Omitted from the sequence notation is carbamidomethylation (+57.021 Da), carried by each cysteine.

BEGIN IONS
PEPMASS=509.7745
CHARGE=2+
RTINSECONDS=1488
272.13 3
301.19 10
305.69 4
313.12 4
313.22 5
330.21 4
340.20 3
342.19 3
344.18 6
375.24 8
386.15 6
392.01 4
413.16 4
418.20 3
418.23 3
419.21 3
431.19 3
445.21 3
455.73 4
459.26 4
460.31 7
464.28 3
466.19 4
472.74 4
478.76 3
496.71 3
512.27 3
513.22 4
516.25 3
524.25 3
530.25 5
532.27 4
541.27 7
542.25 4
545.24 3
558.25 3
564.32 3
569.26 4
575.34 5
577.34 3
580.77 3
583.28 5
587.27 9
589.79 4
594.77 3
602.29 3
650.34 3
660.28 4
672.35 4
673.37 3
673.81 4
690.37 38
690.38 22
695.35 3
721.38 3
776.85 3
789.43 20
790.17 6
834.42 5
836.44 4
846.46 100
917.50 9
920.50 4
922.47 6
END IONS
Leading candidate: TAGVDDSILK 0.99
Modified residues: none
Chemical formula: C43H75N11O17
Calculated monoisotopic mass: 1017.5342 Da
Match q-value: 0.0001
Source protein: Dihydroxy-acid dehydratase (ilvD, Q57FS2)
Protein positions: 438-447
Protein's organism: Brucella abortus
Peak identities:
459.26	y9^2+
460.31	y4
575.34	y5
672.35	y6-H2O
690.37	y6
789.43	y7
846.46	y8
917.50	y9

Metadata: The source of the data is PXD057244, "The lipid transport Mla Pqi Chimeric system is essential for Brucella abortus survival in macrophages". Derived from Brucella abortus. Conditions of this sample: material: cell lysate; extract: Strep-tag affinity pull-down of MpcA (MagStrep XT beads). Peptides were produced with trypsin as the protease. MS used: timsTOF Pro.